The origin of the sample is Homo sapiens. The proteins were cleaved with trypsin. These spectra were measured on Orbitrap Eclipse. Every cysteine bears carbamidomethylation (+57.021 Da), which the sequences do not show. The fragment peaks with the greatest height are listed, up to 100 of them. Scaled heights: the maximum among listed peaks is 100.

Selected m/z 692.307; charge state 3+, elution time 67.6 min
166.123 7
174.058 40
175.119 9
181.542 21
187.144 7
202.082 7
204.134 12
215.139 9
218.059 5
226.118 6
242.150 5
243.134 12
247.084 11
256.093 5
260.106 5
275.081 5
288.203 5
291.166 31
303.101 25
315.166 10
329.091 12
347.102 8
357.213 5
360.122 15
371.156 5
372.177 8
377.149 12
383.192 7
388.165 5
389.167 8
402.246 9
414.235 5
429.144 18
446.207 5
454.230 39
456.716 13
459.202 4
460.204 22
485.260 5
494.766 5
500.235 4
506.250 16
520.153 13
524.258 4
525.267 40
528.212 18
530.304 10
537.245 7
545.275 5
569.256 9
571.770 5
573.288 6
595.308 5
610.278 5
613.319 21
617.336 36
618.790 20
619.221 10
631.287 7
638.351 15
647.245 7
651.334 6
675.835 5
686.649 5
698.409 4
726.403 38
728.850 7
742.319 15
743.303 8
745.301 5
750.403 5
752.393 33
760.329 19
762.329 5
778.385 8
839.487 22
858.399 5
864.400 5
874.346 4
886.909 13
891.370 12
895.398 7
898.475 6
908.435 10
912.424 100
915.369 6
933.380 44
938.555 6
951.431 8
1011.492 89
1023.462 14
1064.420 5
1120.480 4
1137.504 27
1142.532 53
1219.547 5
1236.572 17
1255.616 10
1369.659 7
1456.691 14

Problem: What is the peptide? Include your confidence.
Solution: [Acetyl]-MEGCVSNLMVCNLAYSGK
Reliability: 0.99
Close rivals: -

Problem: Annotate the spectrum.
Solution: b1 = 174.06; internal-SN = 202.08; y2 = 204.13; internal-GC = 218.06; internal-CN-CO = 247.08; internal-CV = 260.11; internal-CN = 275.08; y3 = 291.17; b2 = 303.10; internal-SNL = 315.17; internal-EGC-H2O = 329.09; internal-EGC = 347.10; b3 = 360.12; internal-CNL = 388.17; internal-VSNL = 414.24; internal-SNLM = 446.21; y4 = 454.23; y8^2 = 456.72; internal-CNLA = 459.20; y9^2 = 506.25; b4 = 520.15; y5 = 525.27; y10^2 = 571.77; b5 = 619.22; y6 = 638.35; y13^2 = 728.85; y7 = 752.39; y14^2 = 778.39; y15^2 = 858.40; y16^2 = 886.91; y8-NH3 = 895.40; y8 = 912.42; b8-H2O = 915.37; b8 = 933.38; y17^2 = 951.43; y9 = 1011.49; b9 = 1064.42; y10 = 1142.53; y11 = 1255.62; y12 = 1369.66; y13 = 1456.69

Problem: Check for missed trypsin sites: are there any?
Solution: The peptide contains none.

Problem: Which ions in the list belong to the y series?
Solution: y2, y3, y4, y5, y6, y7, y8, y9, y10, y11, y12, y13, y14, y15, y16 and y17.

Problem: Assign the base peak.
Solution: The identity of the m/z 912.424 peak is y8: the last 8 residues (CNLAYSGK), charge 1+.